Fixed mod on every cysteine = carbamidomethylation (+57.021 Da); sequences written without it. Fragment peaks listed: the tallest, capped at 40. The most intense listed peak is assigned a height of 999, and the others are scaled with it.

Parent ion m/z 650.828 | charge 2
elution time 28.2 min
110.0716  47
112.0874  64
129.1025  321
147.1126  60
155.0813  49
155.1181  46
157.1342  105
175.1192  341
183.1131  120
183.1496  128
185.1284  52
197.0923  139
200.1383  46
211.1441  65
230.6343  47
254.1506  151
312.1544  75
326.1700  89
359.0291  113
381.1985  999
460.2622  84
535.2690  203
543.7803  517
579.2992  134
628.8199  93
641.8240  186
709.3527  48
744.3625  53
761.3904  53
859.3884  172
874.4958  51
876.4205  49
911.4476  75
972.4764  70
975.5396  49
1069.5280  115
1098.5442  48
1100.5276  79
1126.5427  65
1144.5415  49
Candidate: (+42.01)-TAPIDTAERER [almost certain]
Chemical formula: C53H89N17O21; Monoisotopic mass: 1299.6419 Da; Protein match: YbjN domain-containing protein (FRAAL0949, Q0RS50); Location: 2-12; Order not shown by the fragments: T6-E8, R9-E10
Fragment annotation: y6++ at 381.1985, y9++ at 543.7803, y1 at 175.1192, y9-NH3++ at 535.2690, precursor-H2O++ at 641.8240, y7-NH3 at 859.3884, b2-H2O at 197.0923, y10++ at 579.2992, int. PI-CO at 183.1496, y9-NH3 at 1069.5280, int. PID at 326.1700, y3 at 460.2622, b3 at 312.1544, y8-NH3 at 972.4764, int. PI at 211.1441, b10 at 1126.5427, immonium R-NH3 at 112.0874, y6 at 761.3904, y6-NH3 at 744.3625, y7 at 876.4205, a10 at 1098.5442

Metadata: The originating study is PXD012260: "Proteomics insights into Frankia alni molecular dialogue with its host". This one is from Frankia alni ACN14a. enzyme=trypsin. MS used: Q Exactive.